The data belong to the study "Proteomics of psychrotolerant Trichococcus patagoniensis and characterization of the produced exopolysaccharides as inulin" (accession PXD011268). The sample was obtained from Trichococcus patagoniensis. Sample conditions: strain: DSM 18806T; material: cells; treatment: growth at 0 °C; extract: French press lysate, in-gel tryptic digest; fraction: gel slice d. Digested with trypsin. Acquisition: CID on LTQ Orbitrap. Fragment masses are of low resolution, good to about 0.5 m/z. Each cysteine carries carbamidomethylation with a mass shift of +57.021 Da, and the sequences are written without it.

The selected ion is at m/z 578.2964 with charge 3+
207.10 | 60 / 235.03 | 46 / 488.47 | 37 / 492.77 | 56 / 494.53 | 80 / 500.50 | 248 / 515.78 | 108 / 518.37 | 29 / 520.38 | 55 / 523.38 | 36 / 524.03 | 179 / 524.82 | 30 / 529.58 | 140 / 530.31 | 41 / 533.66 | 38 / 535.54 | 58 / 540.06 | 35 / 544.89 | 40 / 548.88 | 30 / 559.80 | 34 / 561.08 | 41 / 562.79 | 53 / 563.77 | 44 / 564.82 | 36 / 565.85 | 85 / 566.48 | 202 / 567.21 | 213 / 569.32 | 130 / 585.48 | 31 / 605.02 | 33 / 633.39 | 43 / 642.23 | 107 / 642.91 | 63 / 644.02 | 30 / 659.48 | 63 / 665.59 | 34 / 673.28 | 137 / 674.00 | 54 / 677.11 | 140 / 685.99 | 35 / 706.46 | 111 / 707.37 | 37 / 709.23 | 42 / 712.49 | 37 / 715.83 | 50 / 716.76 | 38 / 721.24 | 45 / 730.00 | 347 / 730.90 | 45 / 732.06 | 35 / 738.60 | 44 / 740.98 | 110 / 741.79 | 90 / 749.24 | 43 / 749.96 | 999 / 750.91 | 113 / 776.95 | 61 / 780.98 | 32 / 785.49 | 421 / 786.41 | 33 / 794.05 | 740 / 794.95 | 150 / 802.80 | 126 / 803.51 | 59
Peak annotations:
m/z 642.23: y10^2
m/z 706.46: y11^2 +K
m/z 749.96: y12^2 +S
m/z 500.50: y12^3
m/z 785.49: y13^2 +A
m/z 235.03: b2 +YA
m/z 673.28: b11^2
m/z 730.00: b12^2 +L
m/z 794.05: b13^2 +Q
m/z 740.98: y12-18^2
m/z 207.10: a2
Peptide call: YASKDRETQEHLQK (99%)
Elemental formula: C73H117N23O26
Theoretical neutral mass: 1731.8540 Da
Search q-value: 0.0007
From protein: Membrane protein insertase YidC (yidC, A0A2T5IIH7)
Protein positions: 102-115
Neutral mass: 1731.867 Da